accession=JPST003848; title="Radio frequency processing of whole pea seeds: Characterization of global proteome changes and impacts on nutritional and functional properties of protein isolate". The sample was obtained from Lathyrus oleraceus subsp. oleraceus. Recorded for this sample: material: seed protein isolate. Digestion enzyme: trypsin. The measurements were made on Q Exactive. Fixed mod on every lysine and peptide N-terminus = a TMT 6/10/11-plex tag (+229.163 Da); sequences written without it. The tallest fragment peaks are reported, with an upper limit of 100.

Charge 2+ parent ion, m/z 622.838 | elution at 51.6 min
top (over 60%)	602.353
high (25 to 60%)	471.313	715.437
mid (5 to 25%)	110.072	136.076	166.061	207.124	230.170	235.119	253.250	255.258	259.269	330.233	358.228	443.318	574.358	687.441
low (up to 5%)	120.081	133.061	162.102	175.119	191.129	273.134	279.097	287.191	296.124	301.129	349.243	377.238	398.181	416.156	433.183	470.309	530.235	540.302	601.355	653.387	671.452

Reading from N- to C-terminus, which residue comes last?
It is asparagine (N).

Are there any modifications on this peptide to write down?
No reportable modification.

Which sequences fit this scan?
GALMLPHYN, almost certain, 99%

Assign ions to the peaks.
110.072 immonium H, 133.061 y1, 136.076 immonium Y, 207.124 internal PH-CO, 230.170 intact tag, 235.119 internal PH, 273.134 internal HY-CO, 279.097 y2-NH3, 287.191 b1, 296.124 y2, 301.129 internal HY, 330.233 a2, 358.228 b2, 398.181 internal PHY, 416.156 y3-NH3, 433.183 y3, 443.318 a3, 471.313 b3, 530.235 y4, 574.358 a4, 602.353 b4, 687.441 a5, 715.437 b5

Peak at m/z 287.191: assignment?
m/z 287.191 corresponds to b1, i.e. the first residue (G), charge 1+.

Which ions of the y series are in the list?
y1, y2, y3 and y4.

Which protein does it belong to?
Convicilin (CVCA, P13915, Pisum sativum), residues 413 to 421; it is shared, with other genes numbering 3.